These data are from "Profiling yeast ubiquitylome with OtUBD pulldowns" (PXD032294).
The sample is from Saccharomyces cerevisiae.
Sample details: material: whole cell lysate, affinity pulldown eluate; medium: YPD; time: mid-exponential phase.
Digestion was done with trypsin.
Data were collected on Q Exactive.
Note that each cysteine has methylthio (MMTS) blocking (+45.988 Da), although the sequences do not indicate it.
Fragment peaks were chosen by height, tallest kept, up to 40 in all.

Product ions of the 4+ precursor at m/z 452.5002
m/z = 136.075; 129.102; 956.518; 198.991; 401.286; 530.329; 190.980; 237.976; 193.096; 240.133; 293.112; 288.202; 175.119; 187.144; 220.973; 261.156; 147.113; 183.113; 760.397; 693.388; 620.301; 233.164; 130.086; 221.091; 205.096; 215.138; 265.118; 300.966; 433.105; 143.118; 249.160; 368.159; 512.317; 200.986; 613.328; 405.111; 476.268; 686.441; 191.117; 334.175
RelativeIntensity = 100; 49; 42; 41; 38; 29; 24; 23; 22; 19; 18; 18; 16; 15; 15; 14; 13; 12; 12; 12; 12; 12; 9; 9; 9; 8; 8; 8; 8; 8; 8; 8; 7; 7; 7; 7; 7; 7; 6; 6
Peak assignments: 147.113 (y1 +K), 476.268 (y4 +DLT), 613.328 (y5 +H), 760.397 (y6 +F), 956.518 (y8 +PV), 261.156 (b2 +IF), 129.102 (y1-H2O), 130.086 (y1-NH3), 233.164 (a2), 334.175 (int GYL), 368.159 (int FGY), 136.075 (imm(Y))
Call: IFGYLEKPVFHDLTK
Reliability: 90%
Could also be: none
Chemical formula: C88H131N19O22
Theoretical neutral mass: 1805.9716 Da
Precursor error: +0.0 ppm
Intensity explained: 40%
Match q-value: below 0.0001
From protein: Lysophospholipase NTE1 (NTE1, Q04958)
Position in protein: 209-223
Protein's organism: Saccharomyces cerevisiae
Precursor neutral mass: 1805.972 Da
Order not shown by the fragments: I1-F2, G3-K7, P8-V9, D12-T14